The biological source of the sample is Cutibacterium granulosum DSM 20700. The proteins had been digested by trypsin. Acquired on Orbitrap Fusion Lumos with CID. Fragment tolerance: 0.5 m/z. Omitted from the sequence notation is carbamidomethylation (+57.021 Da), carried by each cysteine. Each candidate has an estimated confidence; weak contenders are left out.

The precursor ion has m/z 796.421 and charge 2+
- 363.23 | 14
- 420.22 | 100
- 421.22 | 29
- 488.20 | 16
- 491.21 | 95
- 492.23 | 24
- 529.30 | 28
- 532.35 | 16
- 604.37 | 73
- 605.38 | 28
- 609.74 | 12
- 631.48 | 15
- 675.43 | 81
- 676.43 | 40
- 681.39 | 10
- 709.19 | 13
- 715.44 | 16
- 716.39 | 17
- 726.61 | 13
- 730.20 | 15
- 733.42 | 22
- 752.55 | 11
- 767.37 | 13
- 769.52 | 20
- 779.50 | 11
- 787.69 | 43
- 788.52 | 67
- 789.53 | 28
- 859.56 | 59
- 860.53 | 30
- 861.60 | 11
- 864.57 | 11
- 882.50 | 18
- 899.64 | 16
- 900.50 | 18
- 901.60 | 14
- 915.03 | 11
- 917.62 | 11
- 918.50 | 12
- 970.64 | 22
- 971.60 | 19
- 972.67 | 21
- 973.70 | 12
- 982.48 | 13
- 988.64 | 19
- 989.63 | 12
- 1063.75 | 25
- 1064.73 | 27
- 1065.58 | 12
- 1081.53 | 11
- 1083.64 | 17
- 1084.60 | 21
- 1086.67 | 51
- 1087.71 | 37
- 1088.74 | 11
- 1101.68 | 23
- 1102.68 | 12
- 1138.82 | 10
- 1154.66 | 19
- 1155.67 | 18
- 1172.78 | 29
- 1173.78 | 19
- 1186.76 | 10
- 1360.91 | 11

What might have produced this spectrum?
SSMTVNLALALAGMGR
Confidence in the match: very strong, 99%

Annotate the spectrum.
y4 at 420.22 | y5 at 491.21 | y7 at 675.43 | y6 at 604.37 | y8 at 788.52 | y9 at 859.56 | y11 at 1086.67 | parent-18^2 at 787.69 | y7 iso1 at 676.43 | y11 iso1 at 1087.71 | y9 iso1 at 860.53 | y4 iso1 at 421.22 | b12 at 1172.78 | y6 iso1 at 605.38 | y8 iso1 at 789.53 | y5 iso1 at 492.23 | b11 at 1101.68 | b7 at 733.42 | b10-18 at 970.64 | y10 at 972.67 | b11-17 at 1084.60 | b10 at 988.64 | b12 iso1 at 1173.78 | b12-18 at 1154.66 | b9-17 at 900.50 | b11-18 at 1083.64 | b7-17 at 716.39 | b7-18 at 715.44 | b5-18 at 488.20 | y3 at 363.23 | b10 iso1 at 989.63 | b11 iso1 at 1102.68 | y10 iso1 at 973.70 | b9 at 917.62

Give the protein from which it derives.
Iron-sulfur cluster carrier protein (L860_08140, A0A9X5LSM9), residues 130 to 145 (other genes whose proteins hold it: 1).